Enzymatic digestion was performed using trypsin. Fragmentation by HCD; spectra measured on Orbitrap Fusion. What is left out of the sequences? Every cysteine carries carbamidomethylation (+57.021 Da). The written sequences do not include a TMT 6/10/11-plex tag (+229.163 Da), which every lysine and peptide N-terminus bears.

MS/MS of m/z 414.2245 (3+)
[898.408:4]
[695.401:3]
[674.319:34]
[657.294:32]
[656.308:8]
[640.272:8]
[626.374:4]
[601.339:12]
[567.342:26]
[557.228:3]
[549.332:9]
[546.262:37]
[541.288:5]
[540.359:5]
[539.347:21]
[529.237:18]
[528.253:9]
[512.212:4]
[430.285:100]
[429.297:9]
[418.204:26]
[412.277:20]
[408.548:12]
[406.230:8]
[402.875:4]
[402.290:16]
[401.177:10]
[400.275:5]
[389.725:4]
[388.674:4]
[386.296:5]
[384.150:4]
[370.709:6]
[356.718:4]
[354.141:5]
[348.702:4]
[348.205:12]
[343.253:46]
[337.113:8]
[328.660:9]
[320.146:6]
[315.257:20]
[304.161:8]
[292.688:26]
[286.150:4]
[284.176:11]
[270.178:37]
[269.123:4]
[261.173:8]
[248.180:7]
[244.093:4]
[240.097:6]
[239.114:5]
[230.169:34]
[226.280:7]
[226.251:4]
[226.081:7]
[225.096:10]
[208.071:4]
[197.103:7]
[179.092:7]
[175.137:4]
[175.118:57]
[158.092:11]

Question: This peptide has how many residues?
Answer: The peptide is 8 residues long.

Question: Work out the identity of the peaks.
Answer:
158.092  y1-NH3
175.118  y1
197.103  SH-CO internal
225.096  SH internal
226.081  NE-H2O internal
230.169  tag ion
244.093  NE internal
284.176  b3^2
286.150  y2-H2O
304.161  y2
315.257  a1
328.660  y5-H2O^2
343.253  b1
348.205  b4^2
401.177  y3-NH3
402.290  a2
408.548  p-NH3^3
412.277  b2-H2O
418.204  y3
430.285  b2
528.253  y4-H2O
529.237  y4-NH3
539.347  a3
546.262  y4
549.332  b3-H2O
567.342  b3
656.308  y5-H2O
657.294  y5-NH3
674.319  y5
695.401  b4
898.408  y7

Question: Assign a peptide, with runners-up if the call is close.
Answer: ISHQQNER
Est. probability: 0.99

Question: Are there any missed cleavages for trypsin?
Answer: Missed cleavages: none.

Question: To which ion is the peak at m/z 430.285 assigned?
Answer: The peak at m/z 430.285 belongs to b2, i.e. the first 2 residues (IS), charge 1+.

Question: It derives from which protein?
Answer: ATP-dependent RNA helicase DHX29 (DHX29, Q7Z478), residues 319 to 326.

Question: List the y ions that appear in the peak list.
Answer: y1, y2, y3, y4, y5 and y7.